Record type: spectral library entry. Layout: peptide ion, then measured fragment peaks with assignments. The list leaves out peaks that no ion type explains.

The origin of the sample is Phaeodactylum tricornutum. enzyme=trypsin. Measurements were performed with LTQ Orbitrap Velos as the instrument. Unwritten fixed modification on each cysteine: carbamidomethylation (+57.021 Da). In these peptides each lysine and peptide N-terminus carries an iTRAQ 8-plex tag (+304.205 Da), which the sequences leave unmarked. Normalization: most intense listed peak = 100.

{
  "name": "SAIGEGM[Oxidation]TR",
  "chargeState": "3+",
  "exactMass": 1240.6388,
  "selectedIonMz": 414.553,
  "msms": {"102.06": [6.8, "Imm-E"], "159.08": [8.1, "internal GE-CO"], "171.11": [2.0, "internal IG"], "175.12": [7.4, "y(1)+"], "187.07": [6.7, "internal GE"], "244.09": [2.4, "internal GEG"], "258.16": [5.0, "y(2)-H2O+"], "259.14": [4.2, "y(2)-NH3+"], "276.17": [5.3, "y(2)+"], "364.25": [2.1, "a(1)+"], "392.24": [40.1, "b(1)+"], "416.23": [24.9, "y(4)-CH4SO+"], "423.20": [2.3, "y(3)+"], "435.28": [23.6, "a(2)+"], "445.27": [25.9, "b(2)-H2O+"], "463.28": [100.0, "b(2)+"], "480.22": [29.1, "y(4)+"], "545.27": [10.3, "y(5)-CH4SO+"], "548.37": [4.0, "a(3)+"], "576.36": [7.6, "b(3)+"], "591.26": [2.0, "y(5)-H2O+"], "602.29": [78.4, "y(6)-CH4SO+"], "609.27": [9.0, "y(5)+"], "633.39": [6.3, "b(4)+"], "648.28": [5.4, "y(6)-H2O+"], "666.29": [58.1, "y(6)+"], "715.37": [4.4, "y(7)-CH4SO+"], "779.38": [2.3, "y(7)+"]}
}
ID confidence: 99%

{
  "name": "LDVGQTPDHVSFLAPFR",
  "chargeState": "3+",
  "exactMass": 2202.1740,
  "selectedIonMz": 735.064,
  "msms": {"101.07": [5.8, "Imm-Q"], "110.07": [49.0, "Imm-H"], "175.12": [18.6, "y(1)+"], "186.09": [5.2, "internal GQ"], "209.14": [6.8, "internal HV-CO"], "213.09": [6.5, "internal PD"], "237.13": [5.2, "internal HV"], "305.21": [14.9, "whole tag"], "350.14": [12.3, "internal PDH"], "402.21": [17.2, "y(3)-NH3+"], "418.29": [24.5, "b(1)+"], "419.24": [16.1, "y(3)+"], "459.76": [5.3, "y(8)-H2O++"], "490.28": [19.3, "y(4)+"], "533.32": [42.3, "b(2)+"], "537.30": [12.6, "y(9)++"], "603.36": [14.0, "y(5)+"], "632.39": [24.1, "b(3)+"], "634.33": [38.1, "b(9)++"], "643.34": [16.6, "y(11)++"], "683.86": [10.6, "b(10)++"], "689.41": [16.2, "b(4)+"], "693.86": [6.9, "y(12)++"], "727.39": [9.7, "b(11)++"], "729.06": [9.9, "parent-H2O+++"], "750.43": [18.4, "y(6)+"], "791.91": [5.9, "b(12)-H2O++"], "817.47": [29.1, "b(5)+"], "835.93": [4.5, "y(15)++"], "837.46": [100.0, "y(7)+"], "900.50": [8.0, "b(6)-H2O+"], "918.52": [24.1, "b(6)+"], "936.53": [46.8, "y(8)+"], "1073.59": [18.6, "y(9)+"], "1130.60": [28.6, "b(8)+"], "1188.62": [7.7, "y(10)+"], "1285.67": [36.8, "y(11)+"]}
}
ID confidence: 99%

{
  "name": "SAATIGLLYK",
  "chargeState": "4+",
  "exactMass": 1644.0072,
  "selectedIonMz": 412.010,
  "msms": {"136.07": [68.7, "Imm-Y"], "284.20": [14.3, "internal IGL"], "305.21": [24.1, "whole tag"], "307.69": [32.4, "y(2)++"], "392.24": [16.6, "b(1)+"], "451.32": [100.0, "y(1)+"], "463.28": [20.4, "b(2)+"], "534.32": [16.3, "b(3)+"], "614.38": [83.3, "y(2)+"], "617.35": [13.2, "b(4)-H2O+"], "635.36": [27.6, "b(4)+"], "727.46": [18.5, "y(3)+"], "787.46": [20.8, "b(6)-H2O+"], "805.47": [46.8, "b(6)+"], "897.57": [9.8, "y(5)+"], "900.53": [7.4, "b(7)-H2O+"], "918.56": [18.5, "b(7)+"]}
}
ID confidence: 99%

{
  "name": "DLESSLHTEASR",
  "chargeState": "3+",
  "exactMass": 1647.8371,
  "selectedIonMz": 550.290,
  "msms": {"102.06": [3.3, "Imm-E"], "110.07": [16.7, "Imm-H"], "350.67": [25.7, "y(6)++"], "407.22": [4.9, "y(7)++"], "420.24": [14.3, "b(1)+"], "462.23": [7.2, "y(4)+"], "494.24": [12.8, "y(9)++"], "533.32": [10.4, "b(2)+"], "543.79": [20.4, "b(7)++"], "544.28": [100.0, "parent-H2O+++"], "563.28": [41.2, "y(5)+"], "594.31": [6.1, "b(8)++"], "615.31": [10.4, "y(11)++"], "658.84": [4.9, "b(9)++"], "662.36": [9.8, "b(3)+"], "700.34": [26.5, "y(6)+"], "749.39": [5.3, "b(4)+"], "813.42": [3.6, "y(7)+"], "818.42": [8.3, "b(5)-H2O+"], "836.42": [15.3, "b(5)+"], "931.50": [6.4, "b(6)-H2O+"], "949.51": [19.0, "b(6)+"]}
}
ID confidence: 99%

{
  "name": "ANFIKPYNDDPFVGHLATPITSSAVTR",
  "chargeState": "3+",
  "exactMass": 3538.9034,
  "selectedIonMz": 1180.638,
  "msms": {"175.12": [7.2, "y(1)+"], "376.24": [22.8, "b(1)+"], "490.29": [14.3, "b(2)+"], "591.87": [22.1, "b(5)++"], "605.22": [9.9, "internal PYNDD"], "609.36": [9.9, "a(3)+"], "637.36": [23.2, "b(3)+"], "750.44": [27.4, "b(4)+"], "778.96": [10.0, "b(8)++"], "836.47": [22.5, "b(9)++"], "877.48": [66.0, "y(17)++"], "885.47": [7.8, "b(10)-NH3++"], "893.98": [100.0, "b(10)++"], "931.52": [69.5, "y(9)+"], "933.51": [7.0, "b(11)-H2O++"], "935.00": [7.1, "y(18)++"], "1016.04": [21.6, "b(12)++"], "1032.57": [40.2, "y(10)+"], "1065.57": [19.3, "b(13)++"], "1103.60": [78.6, "y(11)+"], "1162.62": [20.8, "b(15)++"], "1174.62": [10.6, "parent-H2O+++"], "1174.98": [23.5, "parent-NH3+++"], "1182.73": [42.1, "b(5)+"], "1216.69": [48.0, "y(12)+"], "1254.68": [9.8, "b(17)++"], "1296.70": [7.7, "b(18)-NH3++"], "1353.74": [14.6, "y(13)+"], "1395.72": [14.7, "y(23)++"], "1410.77": [53.2, "y(14)+"], "1509.82": [12.5, "y(15)+"], "1583.33": [7.8, "b(24)++"], "1753.96": [35.3, "y(17)+"], "1786.96": [22.6, "b(10)+"]}
}
ID confidence: 99%